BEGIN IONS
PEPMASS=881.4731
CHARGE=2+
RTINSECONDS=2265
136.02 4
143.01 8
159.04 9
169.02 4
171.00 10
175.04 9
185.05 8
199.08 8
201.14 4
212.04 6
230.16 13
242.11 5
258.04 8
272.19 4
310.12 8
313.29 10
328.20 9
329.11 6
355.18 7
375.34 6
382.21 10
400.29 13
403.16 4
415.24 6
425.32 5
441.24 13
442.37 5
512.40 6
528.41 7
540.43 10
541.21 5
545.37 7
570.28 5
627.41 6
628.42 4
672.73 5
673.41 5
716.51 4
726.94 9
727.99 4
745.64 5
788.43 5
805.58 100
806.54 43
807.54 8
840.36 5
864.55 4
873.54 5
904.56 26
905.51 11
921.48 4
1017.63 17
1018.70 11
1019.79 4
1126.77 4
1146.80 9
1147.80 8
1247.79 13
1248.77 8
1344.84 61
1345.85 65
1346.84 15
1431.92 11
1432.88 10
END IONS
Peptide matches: {"AASTSPTELVPYGLSLR": "confident, 99%"}
Mods: none; Formula: C78H128N20O26; Monoisotopic mass: 1760.9309 Da; Share of listed intensity explained: 65%; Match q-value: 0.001; Protein match: Integrin beta-4 (Itgb4, A2A863); Location: 809-825; Precursor neutral mass: 1760.932 Da; Cleavage: one end was not made by the enzyme
Fragment matches:
imm. Y 136.02
y1 175.04
b3-H2O 212.04
b3 230.16
b4-H2O 313.29
y3 375.34
b5-H2O 400.29
y5-NH3 528.41
y5 545.37
y13²⁺ 716.51
y7-NH3 788.43
y7 805.58
y7 isotope 806.54
y8 904.56
y8 isotope 905.51
y9 1017.63
y9 isotope 1018.70
y10 1146.80
y10 isotope 1147.80
y11 1247.79
y11 isotope 1248.77
y12 1344.84
y12 isotope 1345.85
y13 1431.92
y13 isotope 1432.88

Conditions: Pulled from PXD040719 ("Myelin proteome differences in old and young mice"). Source organism: Mus musculus. Experimental condition: strain: C57BL/6J; material: sciatic nerve myelin fraction (pooled nerves); extract: myelin isolated by sucrose gradient ultracentrifugation. The enzyme used for digestion was trypsin. The spectra come from Orbitrap Fusion Lumos, and fragmentation was by HCD. Fragment masses are of low resolution, good to about 0.5 m/z.